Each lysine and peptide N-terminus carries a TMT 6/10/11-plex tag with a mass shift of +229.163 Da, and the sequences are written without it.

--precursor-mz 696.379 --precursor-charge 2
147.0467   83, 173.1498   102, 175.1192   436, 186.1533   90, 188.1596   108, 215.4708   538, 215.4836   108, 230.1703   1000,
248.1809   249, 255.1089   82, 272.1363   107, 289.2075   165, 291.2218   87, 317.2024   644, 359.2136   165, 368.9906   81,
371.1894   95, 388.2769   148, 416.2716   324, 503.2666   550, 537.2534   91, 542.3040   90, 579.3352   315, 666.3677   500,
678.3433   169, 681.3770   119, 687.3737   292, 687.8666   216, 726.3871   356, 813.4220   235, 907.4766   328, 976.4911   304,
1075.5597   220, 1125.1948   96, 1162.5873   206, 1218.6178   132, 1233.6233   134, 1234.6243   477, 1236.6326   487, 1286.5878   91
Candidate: SVYSPSGPVNR - 99%
Modified residues: only the fixed ones; Formula: C58[13C]4H99N16[15N]O19; Theoretical neutral mass: 1390.7408 Da; Intensity explained: 57%; Cleavages seen: 7 of 10; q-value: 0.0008; Protein match: E3 ubiquitin-protein ligase Topors (TOPORS, Q9NS56); Measured neutral mass: 1390.743 Da
Assignments: [(175.1192, "y(1)"), (230.1703, "cleaved tag"), (272.1363, "y(2)-17"), (289.2075, "a(1)"), (317.2024, "b(1)"), (388.2769, "a(2)"), (416.2716, "b(2)"), (542.3040, "y(5)"), (579.3352, "b(3)"), (666.3677, "b(4)"), (687.3737, "precursor-18^2+"), (687.8666, "precursor-17^2+"), (726.3871, "y(7)"), (813.4220, "y(8)"), (907.4766, "b(7)"), (976.4911, "y(9)"), (1075.5597, "y(10)")]

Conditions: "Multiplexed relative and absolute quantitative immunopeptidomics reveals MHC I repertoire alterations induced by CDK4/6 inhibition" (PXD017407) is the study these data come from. Sample source (organism): Homo sapiens. Experimental condition: strain: SK-MEL-28; material: cultured cells; extract: MHC class I immunoprecipitated peptides. Protease: trypsin. Instrument: Q Exactive HF (fragmentation by HCD).